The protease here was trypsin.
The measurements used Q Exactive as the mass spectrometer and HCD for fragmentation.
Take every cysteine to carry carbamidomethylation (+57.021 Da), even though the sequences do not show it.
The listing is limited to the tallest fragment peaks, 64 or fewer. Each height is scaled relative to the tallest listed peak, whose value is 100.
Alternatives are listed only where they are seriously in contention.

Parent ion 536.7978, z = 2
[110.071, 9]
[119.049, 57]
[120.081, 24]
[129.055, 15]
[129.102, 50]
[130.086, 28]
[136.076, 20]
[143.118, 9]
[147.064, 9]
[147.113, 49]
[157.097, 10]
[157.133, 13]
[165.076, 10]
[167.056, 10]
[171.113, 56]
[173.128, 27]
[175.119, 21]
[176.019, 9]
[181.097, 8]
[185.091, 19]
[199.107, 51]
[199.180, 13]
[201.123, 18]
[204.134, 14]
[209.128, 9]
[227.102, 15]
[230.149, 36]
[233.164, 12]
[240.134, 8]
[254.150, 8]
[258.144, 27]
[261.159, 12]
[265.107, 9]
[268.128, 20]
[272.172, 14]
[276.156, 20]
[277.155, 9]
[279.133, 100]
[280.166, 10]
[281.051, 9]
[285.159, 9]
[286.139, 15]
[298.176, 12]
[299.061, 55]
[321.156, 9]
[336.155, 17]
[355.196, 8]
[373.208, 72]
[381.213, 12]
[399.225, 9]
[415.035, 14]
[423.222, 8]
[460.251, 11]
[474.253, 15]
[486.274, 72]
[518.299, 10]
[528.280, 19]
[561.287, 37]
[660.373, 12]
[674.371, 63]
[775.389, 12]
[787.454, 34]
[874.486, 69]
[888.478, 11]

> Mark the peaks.
129.10 (y1-H2O), 130.09 (y1-NH3), 147.11 (y1), 157.10 (int(PS-CO)), 171.11 (a2), 173.13 (int(SL-CO)), 181.10 (b2-H2O), 185.09 (int(PS)), 199.11 (b2), 201.12 (int(SL)), 227.10 (int(PE)), 258.14 (a3), 268.13 (b3-H2O), 276.16 (y2), 280.17 (int(PSL-H2O)), 286.14 (b3), 298.18 (int(PSL)), 355.20 (y3-H2O), 373.21 (y3), 381.21 (b4-H2O), 399.23 (b4), 474.25 (y4), 486.27 (y9++), 528.28 (prec-NH3++), 561.29 (y5), 674.37 (y6), 787.45 (y7), 874.49 (y8)

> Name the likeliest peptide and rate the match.
TPSLLSTPEK, probability 0.99

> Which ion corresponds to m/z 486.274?
m/z 486.274 is identified as y9++, representing the last 9 residues (PSLLSTPEK), charge 2+.